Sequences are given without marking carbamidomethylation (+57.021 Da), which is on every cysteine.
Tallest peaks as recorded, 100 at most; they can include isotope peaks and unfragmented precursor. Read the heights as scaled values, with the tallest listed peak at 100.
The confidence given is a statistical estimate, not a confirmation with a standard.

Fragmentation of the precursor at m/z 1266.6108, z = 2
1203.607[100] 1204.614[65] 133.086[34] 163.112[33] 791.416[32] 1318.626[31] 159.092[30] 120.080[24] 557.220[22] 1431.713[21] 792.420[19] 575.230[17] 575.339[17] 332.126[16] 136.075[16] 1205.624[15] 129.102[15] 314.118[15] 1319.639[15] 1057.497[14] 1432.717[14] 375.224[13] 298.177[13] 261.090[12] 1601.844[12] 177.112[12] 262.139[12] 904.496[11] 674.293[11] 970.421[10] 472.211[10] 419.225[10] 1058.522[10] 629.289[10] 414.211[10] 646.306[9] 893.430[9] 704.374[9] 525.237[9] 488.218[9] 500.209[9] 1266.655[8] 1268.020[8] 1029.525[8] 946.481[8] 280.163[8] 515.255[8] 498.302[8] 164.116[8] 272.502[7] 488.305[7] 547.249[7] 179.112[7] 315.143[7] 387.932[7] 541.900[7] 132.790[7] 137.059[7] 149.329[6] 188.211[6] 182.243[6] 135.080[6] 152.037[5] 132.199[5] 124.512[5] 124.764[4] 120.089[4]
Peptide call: EMAWGVEQGLLDPSDISESLLDK [confident, 99%]
Modifications: none; Theoretical neutral mass: 2531.2101 Da; Error: -1.2 ppm; Share of listed intensity explained: 59%; Bond coverage: 15 of 22; Protein: Dehydrodolichyl diphosphate synthase complex subunit DHDDS (DHDDS, Q86SQ9); Organism: Homo sapiens
Peaks accounted for: y1-H2O at 129.102, Imm-W at 159.092, b2 at 261.090, y2 at 262.139, b3-H2O at 314.118, int AWG at 315.143, b3 at 332.126, y3 at 375.224, int AWGV at 414.211, y4 at 488.305, b5-H2O at 557.220, b5 at 575.230, y5 at 575.339, b6 at 674.293, y6 at 704.374, y7 at 791.416, y7 isotope at 792.420, y8 at 904.496, b9-H2O at 970.421, y11 at 1203.607, y11 isotope at 1204.614, y11 2nd isotope at 1205.624, y12 at 1318.626, y12 isotope at 1319.639, y13 at 1431.713, y13 isotope at 1432.717, y15 at 1601.844

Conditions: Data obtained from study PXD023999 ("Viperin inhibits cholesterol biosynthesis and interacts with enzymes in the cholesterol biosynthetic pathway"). Species of origin: Homo sapiens. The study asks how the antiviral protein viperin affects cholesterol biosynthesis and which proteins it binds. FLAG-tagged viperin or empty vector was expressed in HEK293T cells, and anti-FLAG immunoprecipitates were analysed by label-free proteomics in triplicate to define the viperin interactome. Digestion enzyme: trypsin. MS instrument: Orbitrap Fusion | fragmentation: HCD.